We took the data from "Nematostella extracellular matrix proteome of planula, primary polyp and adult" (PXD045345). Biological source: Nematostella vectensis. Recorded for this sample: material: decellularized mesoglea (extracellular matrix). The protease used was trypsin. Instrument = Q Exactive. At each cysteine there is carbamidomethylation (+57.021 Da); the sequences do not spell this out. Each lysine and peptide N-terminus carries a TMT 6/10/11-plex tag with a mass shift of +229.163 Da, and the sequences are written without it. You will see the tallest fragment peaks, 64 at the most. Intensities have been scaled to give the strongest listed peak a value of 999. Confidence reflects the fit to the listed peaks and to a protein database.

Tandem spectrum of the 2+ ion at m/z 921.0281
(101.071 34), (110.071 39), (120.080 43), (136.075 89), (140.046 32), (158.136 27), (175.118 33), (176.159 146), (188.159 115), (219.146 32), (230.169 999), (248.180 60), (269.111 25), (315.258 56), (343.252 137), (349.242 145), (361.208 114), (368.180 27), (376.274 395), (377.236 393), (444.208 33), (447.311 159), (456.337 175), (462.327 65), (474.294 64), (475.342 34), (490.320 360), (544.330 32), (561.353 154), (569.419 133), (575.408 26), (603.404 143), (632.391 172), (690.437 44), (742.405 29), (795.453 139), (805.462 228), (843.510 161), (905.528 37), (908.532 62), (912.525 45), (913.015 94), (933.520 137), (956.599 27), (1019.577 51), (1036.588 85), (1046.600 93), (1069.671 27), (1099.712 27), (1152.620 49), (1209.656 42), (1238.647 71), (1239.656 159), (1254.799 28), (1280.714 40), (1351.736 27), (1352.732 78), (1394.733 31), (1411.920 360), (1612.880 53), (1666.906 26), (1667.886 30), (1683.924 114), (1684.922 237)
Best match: FLISDQLYANAK
ID confidence: 99%
Modified residues: only the fixed ones
Theoretical neutral mass: 1840.0500 Da
Explained intensity: 61%
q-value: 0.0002
Taxon: Nematostella vectensis
Neutral mass: 1840.042 Da
Order taken from the database: none
Peak labels:
y1	376.274
y2	447.311
y3	561.353
y4	632.391
y5	795.453
y6	908.532
y7	1036.588
y9	1238.647
y10	1351.736
b1	377.236
b2	490.320
b3	603.404
b4	690.437
b5	805.462
b6	933.520
b7	1046.600
b8	1209.656
b9	1280.714
b10	1394.733
y3-NH3	544.330
y7-NH3	1019.577
a1	349.242
a2	462.327
a3	575.408
a6	905.528
int. ISDQ	444.208
immonium Q	101.071
immonium F	120.080
immonium Y	136.075
cleaved tag	230.169